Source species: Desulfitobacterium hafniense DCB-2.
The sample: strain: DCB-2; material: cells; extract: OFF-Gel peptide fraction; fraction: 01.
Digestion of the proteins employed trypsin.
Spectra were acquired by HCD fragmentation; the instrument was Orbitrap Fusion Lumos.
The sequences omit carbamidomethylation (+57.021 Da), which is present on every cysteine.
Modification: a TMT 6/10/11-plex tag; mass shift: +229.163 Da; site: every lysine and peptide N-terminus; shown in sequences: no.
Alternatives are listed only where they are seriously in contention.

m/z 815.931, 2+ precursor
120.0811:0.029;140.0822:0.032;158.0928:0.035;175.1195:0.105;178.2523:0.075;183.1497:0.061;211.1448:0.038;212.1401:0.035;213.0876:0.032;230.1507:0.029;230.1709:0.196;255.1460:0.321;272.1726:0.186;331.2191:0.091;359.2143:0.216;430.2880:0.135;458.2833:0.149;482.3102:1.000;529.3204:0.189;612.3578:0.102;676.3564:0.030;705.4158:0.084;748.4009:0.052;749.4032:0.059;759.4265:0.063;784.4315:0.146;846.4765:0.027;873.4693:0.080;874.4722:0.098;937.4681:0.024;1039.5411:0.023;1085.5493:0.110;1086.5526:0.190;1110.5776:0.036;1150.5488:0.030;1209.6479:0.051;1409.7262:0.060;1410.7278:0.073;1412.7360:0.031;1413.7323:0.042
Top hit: EVAM(+15.99)FNPDPIPR
ID confidence: firm
PTMs: oxidation on M4 | Formula: C70[13C]4H116N17[15N]O21S | Backbone bonds with an ion: 8 of 11 | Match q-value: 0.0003 | From protein: Phosphoesterase RecJ domain protein (Dhaf_3674, B8FR04) | Taxon: Desulfitobacterium hafniense | Measured neutral mass: 1629.847 Da
Assigned peaks:
482.3102,y4
255.1460,y2-NH3
359.2143,b1
230.1709,intact tag
529.3204,b3
272.1726,y2
458.2833,b2
430.2880,a2
1085.5493,b8-CH4SO
175.1195,y1
612.3578,b4-CH4SO
331.2191,a1
873.4693,b6-CH4SO
759.4265,b5-CH4SO
183.1497,PI-CO internal
211.1448,PI internal
158.0928,y1-NH3
213.0876,PD internal
676.3564,b4
120.0811,immonium F
937.4681,b6